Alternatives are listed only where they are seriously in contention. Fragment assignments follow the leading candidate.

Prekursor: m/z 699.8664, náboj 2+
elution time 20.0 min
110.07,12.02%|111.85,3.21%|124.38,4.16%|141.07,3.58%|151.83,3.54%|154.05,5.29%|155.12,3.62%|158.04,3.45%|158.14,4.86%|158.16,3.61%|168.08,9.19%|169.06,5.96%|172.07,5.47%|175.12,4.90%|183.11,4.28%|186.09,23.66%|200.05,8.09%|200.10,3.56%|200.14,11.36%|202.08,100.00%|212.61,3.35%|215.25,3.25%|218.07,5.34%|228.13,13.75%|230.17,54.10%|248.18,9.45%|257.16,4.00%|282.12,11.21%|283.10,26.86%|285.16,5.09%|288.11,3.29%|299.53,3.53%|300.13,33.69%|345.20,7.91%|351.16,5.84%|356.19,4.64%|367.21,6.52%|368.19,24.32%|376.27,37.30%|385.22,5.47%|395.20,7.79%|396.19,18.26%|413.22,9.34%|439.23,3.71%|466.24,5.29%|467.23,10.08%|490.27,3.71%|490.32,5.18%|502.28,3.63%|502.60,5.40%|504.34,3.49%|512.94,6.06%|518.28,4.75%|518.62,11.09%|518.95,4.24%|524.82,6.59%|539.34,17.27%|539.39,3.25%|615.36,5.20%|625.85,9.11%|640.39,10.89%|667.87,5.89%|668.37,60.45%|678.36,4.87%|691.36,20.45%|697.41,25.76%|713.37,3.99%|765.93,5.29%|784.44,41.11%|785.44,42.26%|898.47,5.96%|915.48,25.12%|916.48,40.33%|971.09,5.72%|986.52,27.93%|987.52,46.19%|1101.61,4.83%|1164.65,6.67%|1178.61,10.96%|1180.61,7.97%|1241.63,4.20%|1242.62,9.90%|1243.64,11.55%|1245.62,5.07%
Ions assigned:
mz,ion
168.08,b2-H2O
169.06,b2-NH3
186.09,b2
230.17,cleaved tag
282.12,b3-H2O
283.10,b3-NH3
285.16,internal GNI
300.13,b3
356.19,internal GNIA
376.27,y1
385.22,a4
395.20,b4-H2O
396.19,b4-NH3
413.22,b4
466.24,b5-H2O
467.23,b5-NH3
539.34,y2
640.39,y3
691.36,prec-NH3++
697.41,y4
784.44,y5
915.48,y6
986.52,y7
Peptide call: QGNIAMSGTYK(tmt)
Confidence: 99%
Modified residues: a TMT 6/10/11-plex tag on K11
Theoretical neutral mass: 1397.7176 Da
Explained intensity: 41%
Backbone bonds with an ion: 9 of 10
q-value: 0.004
Neutral mass: 1397.718 Da
Order not fixed by the main ion series: Q1-G2

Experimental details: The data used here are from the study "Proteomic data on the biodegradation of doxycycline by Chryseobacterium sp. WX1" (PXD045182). Sample origin: Chryseobacterium sp. P567. Experimental condition: strain: WX1; material: cells; time: 24 h; medium: doxycycline degradation medium. Proteins were cut into peptides with trypsin. Precursors were fragmented using HCD; instrument: Orbitrap Exploris 480.